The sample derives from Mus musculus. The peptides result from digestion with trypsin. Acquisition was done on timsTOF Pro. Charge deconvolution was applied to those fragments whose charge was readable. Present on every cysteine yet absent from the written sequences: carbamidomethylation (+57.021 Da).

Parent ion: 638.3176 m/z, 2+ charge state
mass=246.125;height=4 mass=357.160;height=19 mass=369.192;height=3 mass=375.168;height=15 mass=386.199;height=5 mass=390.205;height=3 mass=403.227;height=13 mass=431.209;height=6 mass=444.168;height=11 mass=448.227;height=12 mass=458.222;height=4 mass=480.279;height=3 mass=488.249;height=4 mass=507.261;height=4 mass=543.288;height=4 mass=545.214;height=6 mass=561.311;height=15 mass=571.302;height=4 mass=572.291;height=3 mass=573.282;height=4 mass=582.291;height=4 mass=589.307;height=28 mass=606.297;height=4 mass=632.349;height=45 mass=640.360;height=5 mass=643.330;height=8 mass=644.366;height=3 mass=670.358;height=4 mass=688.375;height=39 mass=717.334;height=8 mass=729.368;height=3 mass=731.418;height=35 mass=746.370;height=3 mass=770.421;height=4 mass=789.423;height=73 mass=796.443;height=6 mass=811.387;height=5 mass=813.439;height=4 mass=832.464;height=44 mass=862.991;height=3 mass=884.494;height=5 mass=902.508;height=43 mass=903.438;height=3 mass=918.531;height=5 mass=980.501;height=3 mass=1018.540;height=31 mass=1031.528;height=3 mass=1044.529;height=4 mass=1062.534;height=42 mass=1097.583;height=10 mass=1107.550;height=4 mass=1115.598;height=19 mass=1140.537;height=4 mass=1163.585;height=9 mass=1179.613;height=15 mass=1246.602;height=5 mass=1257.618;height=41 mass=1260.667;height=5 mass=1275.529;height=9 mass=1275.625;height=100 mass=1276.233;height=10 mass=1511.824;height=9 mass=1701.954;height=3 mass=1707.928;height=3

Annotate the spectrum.
444.168 b3, 448.227 y3, 545.214 b4, 561.311 y4, 632.349 y5, 731.418 y6, 832.464 y7, 1018.540 y8, 1097.583 y9-H2O, 1115.598 y9, 1275.625 precursor

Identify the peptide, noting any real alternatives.
CPWTVALWSR (confident, 99%)

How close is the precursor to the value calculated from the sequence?
The deviation from the calculated m/z of 638.3188 is -1.9 ppm.

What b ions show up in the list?
b3 and b4.

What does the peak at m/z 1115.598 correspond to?
The m/z 1115.598 peak is y9, meaning the last 9 residues (PWTVALWSR), charge 1+.